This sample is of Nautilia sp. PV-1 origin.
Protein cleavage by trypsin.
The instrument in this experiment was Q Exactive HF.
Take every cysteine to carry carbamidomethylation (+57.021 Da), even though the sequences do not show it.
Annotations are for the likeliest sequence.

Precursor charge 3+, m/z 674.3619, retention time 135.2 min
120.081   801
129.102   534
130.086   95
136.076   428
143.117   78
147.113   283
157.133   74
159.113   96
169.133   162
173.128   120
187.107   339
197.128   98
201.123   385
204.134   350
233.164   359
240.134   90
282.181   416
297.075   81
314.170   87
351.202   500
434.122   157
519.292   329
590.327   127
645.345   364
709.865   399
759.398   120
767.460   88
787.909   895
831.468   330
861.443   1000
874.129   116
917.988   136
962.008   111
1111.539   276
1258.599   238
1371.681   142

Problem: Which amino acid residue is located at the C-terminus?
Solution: It is lysine (K).

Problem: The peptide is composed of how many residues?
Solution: 19 amino acid residues.

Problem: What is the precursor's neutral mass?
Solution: With 1.00728 as the proton mass, (m/z − 1.00728) × 3 = 2020.064 Da.

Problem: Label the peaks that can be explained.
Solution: y(1) = 147.113 | y(2) = 204.134 | y(3) = 351.202 | y(12)++ = 645.345 | y(13)++ = 709.865 | y(14)++ = 759.398 | y(15)++ = 787.909 | y(16)++ = 861.443 | y(17)++ = 917.988 | b(2) = 187.107 | y(1)-H2O = 129.102 | y(1)-NH3 = 130.086 | b(3)-H2O = 282.181 | a(2) = 159.113 | int. SI-CO = 173.128 | int. SI = 201.123 | int. AEI = 314.170 | imm F = 120.081

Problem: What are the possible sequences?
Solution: VSIFGVEDRPGISAEIFGK
Confidence in the match: 99%

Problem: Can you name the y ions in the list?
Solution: y1, y2, y3, y12, y13, y14, y15, y16 and y17.

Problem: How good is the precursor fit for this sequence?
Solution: The calculated m/z is 674.3616, so the error is +0.5 ppm.

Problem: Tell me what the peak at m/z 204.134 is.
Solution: The peak at m/z 204.134 is the ion y(2), which here means the last 2 residues (GK), charge 1+.